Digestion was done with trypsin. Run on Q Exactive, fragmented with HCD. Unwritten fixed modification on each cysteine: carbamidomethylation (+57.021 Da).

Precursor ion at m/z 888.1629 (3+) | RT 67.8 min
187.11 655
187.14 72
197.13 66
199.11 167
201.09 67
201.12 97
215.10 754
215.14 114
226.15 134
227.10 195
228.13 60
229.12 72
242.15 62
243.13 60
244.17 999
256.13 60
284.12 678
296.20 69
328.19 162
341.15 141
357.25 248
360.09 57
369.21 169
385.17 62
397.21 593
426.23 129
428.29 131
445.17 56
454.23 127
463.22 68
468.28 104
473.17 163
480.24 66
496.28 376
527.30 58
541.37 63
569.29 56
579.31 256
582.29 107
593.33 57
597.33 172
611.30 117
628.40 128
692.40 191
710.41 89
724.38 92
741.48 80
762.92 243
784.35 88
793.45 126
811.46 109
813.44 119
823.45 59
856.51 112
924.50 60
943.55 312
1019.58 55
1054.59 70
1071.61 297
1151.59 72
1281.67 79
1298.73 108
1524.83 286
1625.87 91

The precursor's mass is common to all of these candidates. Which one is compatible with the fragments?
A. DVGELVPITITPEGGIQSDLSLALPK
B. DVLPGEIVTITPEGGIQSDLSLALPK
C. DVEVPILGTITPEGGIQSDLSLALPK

Option B, DVLPGEIVTITPEGGIQSDLSLALPK. Matched b and y ions per candidate: 17 for A, 20 for B and 17 for C.

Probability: 0.99
Labelled peaks: 244.17: y2 +PK, 357.25: y3 +L, 428.29: y4 +A, 541.37: y5 +L, 628.40: y6 +S, 741.48: y7 +L, 856.51: y8 +D, 943.55: y9 +S, 1071.61: y10 +Q, 1298.73: y13 +GGI, 1524.83: y15 +PE, 762.92: y15^2, 1625.87: y16 +T, 813.44: y16^2, 215.10: b2 +DV, 328.19: b3 +L, 611.30: b6 +PGE, 724.38: b7 +I, 823.45: b8 +V, 924.50: b9 +T, 226.15: y2-H2O, 1054.59: y10-NH3, 527.30: y10-H2O^2, 1019.58: b10-H2O, 187.11: a2, 187.14: internal TI-CO, 197.13: internal TI-H2O, 199.11: internal TP, 201.12: internal VT, 215.14: internal TI, 227.10: internal PE, 228.13: internal GGI, 229.12: internal DL, 242.15: internal IQ, 243.13: internal EI, 284.12: internal PGE, 341.15: internal PEGG, 385.17: internal TPEG, 397.21: internal LPGE, 454.23: internal PEGGI, 496.28: internal PGEIV, 582.29: internal PEGGIQ, 597.33: internal PGEIVT